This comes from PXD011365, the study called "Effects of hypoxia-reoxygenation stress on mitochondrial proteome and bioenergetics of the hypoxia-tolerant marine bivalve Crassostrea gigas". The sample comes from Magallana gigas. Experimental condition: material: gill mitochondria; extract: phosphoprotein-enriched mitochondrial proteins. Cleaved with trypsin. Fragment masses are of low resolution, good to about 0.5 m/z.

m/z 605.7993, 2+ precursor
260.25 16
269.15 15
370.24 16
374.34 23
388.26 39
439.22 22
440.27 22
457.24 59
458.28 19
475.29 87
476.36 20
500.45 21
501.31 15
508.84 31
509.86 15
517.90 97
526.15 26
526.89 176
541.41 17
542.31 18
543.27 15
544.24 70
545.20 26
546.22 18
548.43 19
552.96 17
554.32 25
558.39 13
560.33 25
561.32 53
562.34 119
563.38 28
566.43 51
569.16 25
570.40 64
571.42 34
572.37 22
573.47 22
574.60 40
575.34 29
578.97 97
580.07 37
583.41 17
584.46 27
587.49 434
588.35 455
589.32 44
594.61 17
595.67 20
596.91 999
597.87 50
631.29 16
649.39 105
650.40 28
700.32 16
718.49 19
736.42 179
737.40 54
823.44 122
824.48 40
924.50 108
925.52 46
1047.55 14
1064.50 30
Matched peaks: y2 +LK = 260.25 | y3 +N = 374.34 | y5 +ST = 562.34 | y6 +S = 649.39 | y7 +S = 736.42 | y8 +S = 823.44 | y9 +T = 924.50 | y10++ +Q = 526.89 | b4 = 388.26 | b11 = 1064.50 | y10-H2O++ = 517.90 | b5-H2O = 457.24 | b6-H2O = 544.24 | b5 or y4 = 475.29 | precursor-H2O++ = 596.91 | y5 M+1 = 563.38 | y6 M+1 = 650.40 | y7 M+1 = 737.40 | y8 M+1 = 824.48 | y9 M+1 = 925.52
Peptide candidates:
1. GTQTSSSSTNLK (99%)
Molecular formula: C47H83N15O22; Intensity explained: 55%; Bonds covered: 9 of 11; Neutral mass: 1209.584 Da